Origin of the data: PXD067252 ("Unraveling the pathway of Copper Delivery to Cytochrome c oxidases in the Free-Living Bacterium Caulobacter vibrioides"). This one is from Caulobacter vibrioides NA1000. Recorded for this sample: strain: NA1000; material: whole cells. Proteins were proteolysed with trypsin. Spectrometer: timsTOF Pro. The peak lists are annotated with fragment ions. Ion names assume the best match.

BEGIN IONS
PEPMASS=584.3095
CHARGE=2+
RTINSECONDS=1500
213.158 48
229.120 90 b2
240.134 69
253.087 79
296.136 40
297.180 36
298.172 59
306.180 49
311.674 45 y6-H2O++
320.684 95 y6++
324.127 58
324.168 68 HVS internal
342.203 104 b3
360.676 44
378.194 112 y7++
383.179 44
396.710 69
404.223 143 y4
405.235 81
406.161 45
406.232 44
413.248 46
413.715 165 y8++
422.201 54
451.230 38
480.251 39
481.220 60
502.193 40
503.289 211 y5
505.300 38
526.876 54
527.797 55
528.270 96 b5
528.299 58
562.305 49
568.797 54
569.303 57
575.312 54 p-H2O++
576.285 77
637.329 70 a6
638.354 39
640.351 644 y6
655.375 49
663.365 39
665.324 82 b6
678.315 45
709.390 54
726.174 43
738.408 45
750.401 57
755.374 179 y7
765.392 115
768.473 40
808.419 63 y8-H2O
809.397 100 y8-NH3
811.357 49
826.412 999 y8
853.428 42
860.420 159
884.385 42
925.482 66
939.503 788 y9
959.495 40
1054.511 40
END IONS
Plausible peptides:
* DILADHVSAAR (prob. 0.99)
Molecular formula: C49H82N16O17
Precursor mass error: +0.1 ppm
Neutral mass: 1166.604 Da
Cleavage: one end was not made by the enzyme
Residues the ladder does not order: D1-I2, S8-R11